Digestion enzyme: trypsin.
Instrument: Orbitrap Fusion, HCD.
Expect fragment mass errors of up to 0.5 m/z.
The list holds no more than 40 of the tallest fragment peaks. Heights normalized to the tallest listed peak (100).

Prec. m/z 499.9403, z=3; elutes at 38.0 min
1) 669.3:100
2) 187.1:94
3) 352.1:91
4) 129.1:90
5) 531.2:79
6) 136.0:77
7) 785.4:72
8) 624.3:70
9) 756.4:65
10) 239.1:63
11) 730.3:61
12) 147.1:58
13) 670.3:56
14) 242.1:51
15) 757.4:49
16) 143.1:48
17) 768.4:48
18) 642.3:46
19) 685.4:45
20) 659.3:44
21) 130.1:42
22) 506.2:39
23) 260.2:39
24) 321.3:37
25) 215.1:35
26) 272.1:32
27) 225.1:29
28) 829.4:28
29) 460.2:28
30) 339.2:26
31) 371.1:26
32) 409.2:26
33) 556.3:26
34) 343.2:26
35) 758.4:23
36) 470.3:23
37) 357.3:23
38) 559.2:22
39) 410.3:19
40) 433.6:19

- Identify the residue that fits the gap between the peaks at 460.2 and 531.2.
  It works out to 71.0, which fits alanine (A) (residue mass 71.0).

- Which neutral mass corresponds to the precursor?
  Computed: 1496.799 Da. Method: (m/z − 1.00728) × 3.

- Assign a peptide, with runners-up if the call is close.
  THLPGYVAQAAELK - 0.99

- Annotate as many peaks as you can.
  129.1 -> y1-H2O | 136.0 -> Y immonium | 147.1 -> y1 | 225.1 -> b4²⁺ | 239.1 -> b2 | 260.2 -> y2 | 352.1 -> b3 | 460.2 -> y4 | 506.2 -> b5 | 531.2 -> y5 | 659.3 -> y6 | 669.3 -> b6 | 670.3 -> b6 M+1 | 730.3 -> y7 | 768.4 -> b7 | 829.4 -> y8

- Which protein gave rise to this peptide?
  Peroxiredoxin-5 (XELAEV_18022201mg, A0A974HNH0), residues 104 to 117 (shared; other genes: 1).

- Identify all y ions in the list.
  y1, y2, y4, y5, y6, y7 and y8.